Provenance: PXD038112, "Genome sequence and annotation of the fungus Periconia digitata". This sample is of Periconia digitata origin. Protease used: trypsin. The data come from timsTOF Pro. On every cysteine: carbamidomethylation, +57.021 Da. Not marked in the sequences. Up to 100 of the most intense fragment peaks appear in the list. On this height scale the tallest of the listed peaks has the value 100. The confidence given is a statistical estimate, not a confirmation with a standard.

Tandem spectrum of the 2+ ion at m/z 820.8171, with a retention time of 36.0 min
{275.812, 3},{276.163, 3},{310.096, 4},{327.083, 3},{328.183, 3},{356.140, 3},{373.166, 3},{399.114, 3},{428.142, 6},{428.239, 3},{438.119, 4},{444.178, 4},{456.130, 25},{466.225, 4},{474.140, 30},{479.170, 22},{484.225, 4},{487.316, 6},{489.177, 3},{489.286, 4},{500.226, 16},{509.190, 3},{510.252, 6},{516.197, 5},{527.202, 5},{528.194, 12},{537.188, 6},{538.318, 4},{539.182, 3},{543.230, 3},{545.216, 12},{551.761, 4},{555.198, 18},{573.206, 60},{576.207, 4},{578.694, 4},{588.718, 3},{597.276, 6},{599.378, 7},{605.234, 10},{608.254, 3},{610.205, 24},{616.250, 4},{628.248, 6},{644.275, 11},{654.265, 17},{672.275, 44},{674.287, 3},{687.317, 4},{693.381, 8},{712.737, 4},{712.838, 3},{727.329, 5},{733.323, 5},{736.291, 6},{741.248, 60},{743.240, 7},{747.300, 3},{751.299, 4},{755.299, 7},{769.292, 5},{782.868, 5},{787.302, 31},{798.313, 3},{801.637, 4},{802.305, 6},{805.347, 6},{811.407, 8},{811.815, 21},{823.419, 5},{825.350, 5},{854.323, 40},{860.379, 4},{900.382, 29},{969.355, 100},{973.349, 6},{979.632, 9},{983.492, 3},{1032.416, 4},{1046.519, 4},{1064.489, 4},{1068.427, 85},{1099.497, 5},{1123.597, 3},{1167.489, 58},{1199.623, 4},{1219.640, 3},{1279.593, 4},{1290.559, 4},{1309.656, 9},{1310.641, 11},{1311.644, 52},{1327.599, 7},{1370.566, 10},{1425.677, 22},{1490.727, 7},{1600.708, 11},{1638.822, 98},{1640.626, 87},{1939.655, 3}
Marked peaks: y3 +HCY 479.170; y4 +M 610.205; y5 +M 741.248; y6 +I 854.323; y7 +D 969.355; y8 +V 1068.427; y9 +V 1167.489; b5 474.140; b6 +V 573.206; b7 +V 672.275; b8 +D 787.302; b9 +I 900.382; b5-H2O 456.130; b6-H2O 555.198; b7-H2O 654.265; b8-H2O 769.292; a6 545.216; prec-H2O^2+ 811.815; prec 1640.626; int(EVV) 328.183
Top candidate: GDDGEVVDIMMHCY
Certainty: 99%
Modifications: only the fixed ones
Chemical formula: C67H101N17O25S3
Error: -7.3 ppm
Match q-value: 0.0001
Organism: Periconia digitata